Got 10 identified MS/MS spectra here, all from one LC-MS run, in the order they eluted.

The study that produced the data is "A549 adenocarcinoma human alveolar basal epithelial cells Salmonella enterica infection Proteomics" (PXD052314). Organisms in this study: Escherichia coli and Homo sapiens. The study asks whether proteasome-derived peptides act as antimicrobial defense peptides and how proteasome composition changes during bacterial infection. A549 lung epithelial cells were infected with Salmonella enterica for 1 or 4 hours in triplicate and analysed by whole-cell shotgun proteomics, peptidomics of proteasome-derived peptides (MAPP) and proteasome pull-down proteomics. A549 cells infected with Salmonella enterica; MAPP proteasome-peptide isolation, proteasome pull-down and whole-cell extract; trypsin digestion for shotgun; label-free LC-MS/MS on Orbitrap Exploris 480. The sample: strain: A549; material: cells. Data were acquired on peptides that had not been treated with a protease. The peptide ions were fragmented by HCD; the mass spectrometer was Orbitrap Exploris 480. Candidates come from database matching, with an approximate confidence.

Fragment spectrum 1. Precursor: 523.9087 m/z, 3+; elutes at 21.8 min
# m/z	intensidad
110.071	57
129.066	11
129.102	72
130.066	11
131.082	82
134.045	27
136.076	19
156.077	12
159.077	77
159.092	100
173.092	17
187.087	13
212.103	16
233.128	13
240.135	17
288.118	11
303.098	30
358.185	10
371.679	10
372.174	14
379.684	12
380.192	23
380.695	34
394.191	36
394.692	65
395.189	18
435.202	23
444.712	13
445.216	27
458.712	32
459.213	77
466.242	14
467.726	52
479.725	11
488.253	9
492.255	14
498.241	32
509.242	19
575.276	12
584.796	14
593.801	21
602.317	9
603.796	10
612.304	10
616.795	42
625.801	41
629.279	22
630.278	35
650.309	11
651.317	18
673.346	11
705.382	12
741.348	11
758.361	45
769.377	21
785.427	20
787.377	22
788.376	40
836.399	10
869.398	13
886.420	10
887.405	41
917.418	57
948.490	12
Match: RM(+15.99)EKAHPEPGTWD
P(correct): 0.90
Modified residues: oxidation on M2
Error: +0.1 ppm
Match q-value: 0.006
Fragment matches: 110.07 = imm. H, 134.05 = y1, 159.09 = imm. W, 498.24 = b8^2+, 575.28 = b10^2+, 616.80 = b11-H2O^2+, 625.80 = b11^2+, 705.38 = b6-CH4SO, 769.38 = b6

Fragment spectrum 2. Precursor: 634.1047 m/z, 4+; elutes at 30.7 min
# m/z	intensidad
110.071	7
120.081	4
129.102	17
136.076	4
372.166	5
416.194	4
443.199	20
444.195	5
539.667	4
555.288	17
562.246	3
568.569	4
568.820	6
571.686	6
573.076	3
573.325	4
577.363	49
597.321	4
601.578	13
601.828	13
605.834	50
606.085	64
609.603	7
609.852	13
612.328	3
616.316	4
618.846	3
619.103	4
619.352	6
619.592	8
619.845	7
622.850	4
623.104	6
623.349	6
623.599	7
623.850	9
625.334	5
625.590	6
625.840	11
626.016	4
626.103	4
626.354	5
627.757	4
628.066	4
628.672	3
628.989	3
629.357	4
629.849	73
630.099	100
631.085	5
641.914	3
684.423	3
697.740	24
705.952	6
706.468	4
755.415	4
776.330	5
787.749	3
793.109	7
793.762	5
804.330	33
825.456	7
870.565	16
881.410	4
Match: RNGDTMEYRKKQRPLKIRML
P(correct): 0.90
Modified residues: none
Error: +0.1 ppm
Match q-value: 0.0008
Fragment matches: 136.08 = imm. Y, 443.20 = b4, 555.29 = b13^3+, 562.25 = b9^2+, 577.36 = y13^3+, 625.33 = b15^3+, 629.85 = precursor-NH3^4+, 630.10 = precursor-NH3^4+ isotope, 641.91 = y10^2+, 697.74 = y16^3+, 705.95 = y11^2+, 793.11 = y19^3+, 804.33 = b7, 870.57 = y7

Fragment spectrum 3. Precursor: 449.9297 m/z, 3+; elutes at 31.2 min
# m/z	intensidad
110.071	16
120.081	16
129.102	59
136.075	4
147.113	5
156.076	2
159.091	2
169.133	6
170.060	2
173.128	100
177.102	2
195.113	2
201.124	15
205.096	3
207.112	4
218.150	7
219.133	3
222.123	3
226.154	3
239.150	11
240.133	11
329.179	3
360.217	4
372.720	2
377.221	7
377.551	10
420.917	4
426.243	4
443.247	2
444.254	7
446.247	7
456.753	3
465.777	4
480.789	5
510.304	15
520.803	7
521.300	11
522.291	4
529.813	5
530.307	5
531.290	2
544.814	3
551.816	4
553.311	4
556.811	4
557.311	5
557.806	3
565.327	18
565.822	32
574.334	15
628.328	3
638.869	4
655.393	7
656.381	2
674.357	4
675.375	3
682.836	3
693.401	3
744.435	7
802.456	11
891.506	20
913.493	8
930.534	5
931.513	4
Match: SIQKFGERALKA
P(correct): 0.90
Modified residues: none
Error: +0.2 ppm
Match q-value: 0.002
Fragment matches: 120.08 = imm. F, 173.13 = a2, 177.10 = int. FG-CO, 201.12 = b2, 205.10 = int. FG, 218.15 = y2, 329.18 = b3, 372.72 = y7^2+, 420.92 = y11^3+, 444.25 = precursor-NH3^3+, 510.30 = y9^2+, 556.81 = b10-H2O^2+, 557.31 = b10-NH3^2+, 565.33 = y10-H2O^2+, 565.82 = b10^2+, 574.33 = y10^2+, 744.44 = y7, 891.51 = y8

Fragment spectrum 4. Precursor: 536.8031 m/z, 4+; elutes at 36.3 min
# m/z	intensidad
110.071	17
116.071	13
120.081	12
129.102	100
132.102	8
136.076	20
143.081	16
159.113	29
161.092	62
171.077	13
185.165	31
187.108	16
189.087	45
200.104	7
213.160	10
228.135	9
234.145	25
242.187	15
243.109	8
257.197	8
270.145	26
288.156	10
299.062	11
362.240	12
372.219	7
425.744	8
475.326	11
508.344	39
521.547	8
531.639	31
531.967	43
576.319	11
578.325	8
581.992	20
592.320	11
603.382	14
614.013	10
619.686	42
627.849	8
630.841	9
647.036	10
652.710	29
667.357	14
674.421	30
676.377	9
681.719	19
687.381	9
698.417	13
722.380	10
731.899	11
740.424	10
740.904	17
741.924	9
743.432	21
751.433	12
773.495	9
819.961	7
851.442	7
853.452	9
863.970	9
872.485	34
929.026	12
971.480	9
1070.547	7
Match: TSVINQKLKDDEVAQLKKS
P(correct): 0.99
Modified residues: none
Error: -0.7 ppm
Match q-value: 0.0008
Fragment matches: 159.11 = y4^3+, 161.09 = a2, 171.08 = b2-H2O, 185.17 = int. VI-CO, 187.11 = int. SV, 189.09 = b2, 200.10 = int. AQ, 213.16 = int. VI, 228.14 = int. IN, 234.15 = y2, 242.19 = int. KL, 243.11 = int. NQ, 257.20 = int. KK, 270.15 = b3-H2O, 288.16 = b3, 362.24 = y3, 475.33 = y4, 581.99 = y15^3+, 603.38 = y5, 619.69 = y16^3+, 630.84 = y11^2+, 652.71 = y17^3+, 674.42 = y6, 681.72 = y18^3+, 687.38 = y12^2+, 751.43 = y13^2+, 773.50 = y7, 863.97 = y15-NH3^2+, 872.49 = y15^2+, 929.03 = y16^2+

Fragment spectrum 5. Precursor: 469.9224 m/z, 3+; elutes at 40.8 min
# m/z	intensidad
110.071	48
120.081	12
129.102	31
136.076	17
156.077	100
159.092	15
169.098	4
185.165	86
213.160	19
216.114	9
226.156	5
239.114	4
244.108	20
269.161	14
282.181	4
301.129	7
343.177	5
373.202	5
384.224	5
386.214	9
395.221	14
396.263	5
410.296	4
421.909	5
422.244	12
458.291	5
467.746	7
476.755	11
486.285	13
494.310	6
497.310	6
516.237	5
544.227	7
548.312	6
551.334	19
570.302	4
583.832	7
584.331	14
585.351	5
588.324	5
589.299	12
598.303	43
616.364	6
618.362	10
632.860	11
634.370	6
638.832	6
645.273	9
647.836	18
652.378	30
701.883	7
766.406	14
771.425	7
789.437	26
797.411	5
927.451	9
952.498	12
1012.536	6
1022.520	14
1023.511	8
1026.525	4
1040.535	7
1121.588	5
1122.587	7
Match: IVGWYHTGPKLH
P(correct): 0.99
Modified residues: none
Error: -0.4 ppm
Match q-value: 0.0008
Fragment matches: 110.07 = imm. H, 136.08 = imm. Y, 156.08 = y1, 159.09 = imm. W, 185.17 = a2, 213.16 = b2, 216.11 = int. GW-CO, 226.16 = int. PK, 239.11 = int. HT, 244.11 = int. GW, 269.16 = y2, 301.13 = int. YH, 343.18 = int. VGW, 384.22 = int. TGPK, 386.21 = y7-H2O^2+, 395.22 = y7^2+, 396.26 = int. GPKL, 467.75 = y8-H2O^2+, 476.76 = y8^2+, 494.31 = y4, 544.23 = int. GWYH, 551.33 = y5, 570.30 = b10^2+, 589.30 = y10-H2O^2+, 598.30 = y10^2+, 634.37 = y6-H2O, 638.83 = y11-H2O^2+, 647.84 = y11^2+, 652.38 = y6, 771.43 = y7-H2O, 789.44 = y7, 952.50 = y8, 1121.59 = b10-H2O, 1122.59 = b10-H2O isotope

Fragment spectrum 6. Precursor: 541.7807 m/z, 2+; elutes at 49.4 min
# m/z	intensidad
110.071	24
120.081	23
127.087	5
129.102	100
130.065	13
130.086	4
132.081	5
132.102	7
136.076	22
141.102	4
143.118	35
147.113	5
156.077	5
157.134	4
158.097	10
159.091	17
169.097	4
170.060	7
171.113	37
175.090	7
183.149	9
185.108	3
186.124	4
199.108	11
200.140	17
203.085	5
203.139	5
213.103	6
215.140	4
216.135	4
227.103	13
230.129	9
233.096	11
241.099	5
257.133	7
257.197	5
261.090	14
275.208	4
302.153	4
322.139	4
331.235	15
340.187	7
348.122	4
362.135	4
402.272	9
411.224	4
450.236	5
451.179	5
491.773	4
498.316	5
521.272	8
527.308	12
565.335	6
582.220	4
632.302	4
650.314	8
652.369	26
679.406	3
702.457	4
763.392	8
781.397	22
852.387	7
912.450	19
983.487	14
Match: VAMESYAKAL
P(correct): 0.99
Modified residues: none
Error: -0.9 ppm
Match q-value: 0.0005
Fragment matches: 132.10 = y1, 136.08 = imm. Y, 143.12 = a2, 171.11 = b2, 203.14 = y2, 302.15 = b3, 322.14 = int. SYA, 331.24 = y3, 348.12 = int. MES, 402.27 = y4, 450.24 = int. SYAK, 565.34 = y5, 652.37 = y6, 763.39 = y7-H2O, 912.45 = y8, 983.49 = y9

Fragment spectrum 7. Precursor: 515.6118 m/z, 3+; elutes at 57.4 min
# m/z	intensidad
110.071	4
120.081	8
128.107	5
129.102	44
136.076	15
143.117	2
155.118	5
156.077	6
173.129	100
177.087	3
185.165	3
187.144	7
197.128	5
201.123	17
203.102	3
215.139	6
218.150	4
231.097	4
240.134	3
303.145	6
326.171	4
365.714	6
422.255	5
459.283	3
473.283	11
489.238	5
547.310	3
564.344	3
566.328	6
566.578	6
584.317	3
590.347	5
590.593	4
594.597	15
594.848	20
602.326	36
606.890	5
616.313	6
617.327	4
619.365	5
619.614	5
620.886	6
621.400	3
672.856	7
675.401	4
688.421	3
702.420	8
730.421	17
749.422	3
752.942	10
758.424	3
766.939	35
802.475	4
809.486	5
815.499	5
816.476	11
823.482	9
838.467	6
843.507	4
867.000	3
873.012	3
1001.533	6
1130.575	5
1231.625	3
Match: TVLTEYYKSLEKA
P(correct): 0.99
Modified residues: none
Error: +0.1 ppm
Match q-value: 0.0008
Fragment matches: 136.08 = imm. Y, 173.13 = a2, 201.12 = b2, 218.15 = y2, 547.31 = y5, 616.31 = y10^2+, 672.86 = y11^2+, 675.40 = y6, 838.47 = y7, 1001.53 = y8, 1130.58 = y9, 1231.63 = y10

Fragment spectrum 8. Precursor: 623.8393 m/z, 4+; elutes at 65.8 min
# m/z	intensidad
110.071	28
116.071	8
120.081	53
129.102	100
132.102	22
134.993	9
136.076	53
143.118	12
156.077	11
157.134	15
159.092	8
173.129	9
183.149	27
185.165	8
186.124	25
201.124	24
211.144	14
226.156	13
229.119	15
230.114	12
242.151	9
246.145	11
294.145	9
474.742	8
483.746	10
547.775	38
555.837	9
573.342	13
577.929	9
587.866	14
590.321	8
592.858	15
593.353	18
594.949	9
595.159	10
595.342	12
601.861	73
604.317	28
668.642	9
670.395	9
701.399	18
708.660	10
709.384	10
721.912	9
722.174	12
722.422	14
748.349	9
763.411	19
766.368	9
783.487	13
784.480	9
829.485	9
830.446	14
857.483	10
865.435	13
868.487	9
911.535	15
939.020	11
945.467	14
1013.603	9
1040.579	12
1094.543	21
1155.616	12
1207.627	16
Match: KMHGGGPTVTAGLPLPKAYIQENL
P(correct): 0.90
Modified residues: none
Error: +1.0 ppm
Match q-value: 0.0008
Fragment matches: 110.07 = imm. H, 132.10 = y1, 136.08 = imm. Y, 229.12 = y2-NH3, 230.11 = int. TAG, 242.15 = int. AGL, 246.15 = y2, 474.74 = b10-H2O^2+, 483.75 = b10^2+, 547.78 = b12^2+, 573.34 = int. PKAYI, 604.32 = b13^2+, 670.40 = int. PLPKAY, 701.40 = int. PKAYIQ, 709.38 = b15^2+, 766.37 = b8, 857.48 = b18^2+, 865.44 = b9, 1094.54 = b12, 1207.63 = b13

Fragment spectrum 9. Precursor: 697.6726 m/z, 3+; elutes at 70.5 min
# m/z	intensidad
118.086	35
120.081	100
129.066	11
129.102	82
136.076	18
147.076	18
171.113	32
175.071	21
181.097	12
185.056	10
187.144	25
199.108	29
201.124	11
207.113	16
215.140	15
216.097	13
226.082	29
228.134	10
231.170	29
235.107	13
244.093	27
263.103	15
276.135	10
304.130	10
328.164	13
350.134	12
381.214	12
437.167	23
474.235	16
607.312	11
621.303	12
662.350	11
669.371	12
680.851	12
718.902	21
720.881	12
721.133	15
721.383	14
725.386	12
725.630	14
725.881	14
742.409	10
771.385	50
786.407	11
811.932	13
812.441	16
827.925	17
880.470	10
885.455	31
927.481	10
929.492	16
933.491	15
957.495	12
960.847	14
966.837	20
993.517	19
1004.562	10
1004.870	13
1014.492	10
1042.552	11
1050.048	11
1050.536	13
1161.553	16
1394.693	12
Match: SSFDIFSDEEVRQGLKAY
P(correct): 0.90
Modified residues: none
Error: +0.2 ppm
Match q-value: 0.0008
Fragment matches: 120.08 = imm. F, 136.08 = imm. Y, 147.08 = a2, 175.07 = b2, 235.11 = y2-H2O, 304.13 = b3-H2O, 350.13 = int. SFD, 381.21 = y3, 437.17 = b4, 662.35 = y6-NH3, 771.39 = y13^2+, 827.93 = y14^2+, 1394.69 = y12

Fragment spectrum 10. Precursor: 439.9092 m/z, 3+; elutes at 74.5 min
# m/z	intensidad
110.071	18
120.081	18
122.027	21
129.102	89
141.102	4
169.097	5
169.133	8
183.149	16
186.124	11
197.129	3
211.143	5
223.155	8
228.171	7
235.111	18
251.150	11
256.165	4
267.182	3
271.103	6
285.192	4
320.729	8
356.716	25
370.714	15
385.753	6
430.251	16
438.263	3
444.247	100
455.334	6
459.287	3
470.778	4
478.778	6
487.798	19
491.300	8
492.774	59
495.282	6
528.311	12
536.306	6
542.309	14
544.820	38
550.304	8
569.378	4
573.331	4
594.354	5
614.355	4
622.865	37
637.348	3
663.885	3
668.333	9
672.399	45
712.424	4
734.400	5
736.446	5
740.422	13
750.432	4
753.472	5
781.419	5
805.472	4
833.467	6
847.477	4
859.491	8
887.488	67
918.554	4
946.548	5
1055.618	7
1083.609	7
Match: HLYRGIFPVLC
P(correct): 0.99
Modified residues: none
Error: -0.4 ppm
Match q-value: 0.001
Fragment matches: 110.07 = imm. H, 120.08 = imm. F, 122.03 = y1, 169.13 = int. PV-CO, 197.13 = int. PV, 223.16 = a2, 235.11 = y2, 251.15 = b2, 370.71 = b6^2+, 444.25 = b7^2+, 492.77 = b8^2+, 542.31 = b9^2+, 712.42 = a6, 740.42 = b6, 859.49 = a7, 887.49 = b7, 1055.62 = a9, 1083.61 = b9